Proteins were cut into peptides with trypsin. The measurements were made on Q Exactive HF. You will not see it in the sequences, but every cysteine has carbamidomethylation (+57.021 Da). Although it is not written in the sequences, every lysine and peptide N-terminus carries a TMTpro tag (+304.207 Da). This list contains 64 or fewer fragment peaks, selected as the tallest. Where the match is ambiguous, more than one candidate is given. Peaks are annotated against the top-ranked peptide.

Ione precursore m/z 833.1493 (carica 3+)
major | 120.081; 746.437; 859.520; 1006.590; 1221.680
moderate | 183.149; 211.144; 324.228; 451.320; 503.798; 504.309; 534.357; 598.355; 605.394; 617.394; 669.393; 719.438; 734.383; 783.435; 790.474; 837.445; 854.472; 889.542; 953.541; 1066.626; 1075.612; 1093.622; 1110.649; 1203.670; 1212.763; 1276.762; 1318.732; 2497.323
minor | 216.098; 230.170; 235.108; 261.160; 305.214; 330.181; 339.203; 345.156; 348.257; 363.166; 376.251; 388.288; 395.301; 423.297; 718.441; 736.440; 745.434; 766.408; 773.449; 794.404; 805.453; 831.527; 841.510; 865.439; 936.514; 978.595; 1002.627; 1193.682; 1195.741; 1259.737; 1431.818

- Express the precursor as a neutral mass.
  2496.426 Da, calculated as (m/z − 1.00728) × 3.

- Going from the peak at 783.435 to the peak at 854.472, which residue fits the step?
  Measured gap 71.037 versus residue mass 71.037: a match to alanine (A).

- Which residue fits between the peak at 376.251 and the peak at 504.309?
  A gap of 128.058 fits glutamine (Q), residue mass 128.059.

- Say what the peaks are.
  y1 at 451.320; y2 at 598.355; y3 at 669.393; y4 at 783.435; y5 at 854.472; y6 at 953.541; y7 at 1066.626; y9 at 1276.762; b1 at 376.251; b2 at 504.309; b3 at 617.394; b4 at 746.437; b5 at 859.520; b6 at 1006.590; b7 at 1093.622; b8 at 1221.680; b9 at 1318.732; b10 at 1431.818; y2-CH4SO at 534.357; y3-CH4SO at 605.394; y4-CH4SO at 719.438; y4-NH3 at 766.408; y5-CH4SO at 790.474; y5-NH3 at 837.445; y6-CH4SO at 889.542; y6-NH3 at 936.514; y7-CH4SO at 1002.627; y9-CH4SO at 1212.763; y9-NH3 at 1259.737; b5-H2O at 841.510; b7-H2O at 1075.612; b8-H2O at 1203.670; a1 at 348.257; a4 at 718.441; a5 at 831.527; a6 at 978.595; a8 at 1193.682; int(PL-CO) at 183.149; int(PL) at 211.144; int(SQ) at 216.098; int(FS) at 235.108; int(LF) at 261.160; int(PLL) at 324.228; int(QPL) at 339.203; int(FSQ-H2O) at 345.156; int(FSQ) at 363.166; int(PLLV) at 423.297; imm. F at 120.081; tag ion at 305.214

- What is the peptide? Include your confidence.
  AQLELFSQPLLVANAM(+15.99)K
Estimated confidence: confident
Could also be: none

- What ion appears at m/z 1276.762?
  The peak at m/z 1276.762 is the ion y9, which here means the last 9 residues (PLLVANAMK), charge 1+.

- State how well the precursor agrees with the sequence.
  The mass error is -0.4 ppm, as the calculated m/z is 833.1496.

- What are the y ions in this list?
  y1, y2, y3, y4, y5, y6, y7 and y9.

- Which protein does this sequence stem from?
  Hyccin PI4KA lipid kinase complex subunit 2 (Hycc2, A0ABK0LQQ4), residues 267 to 283.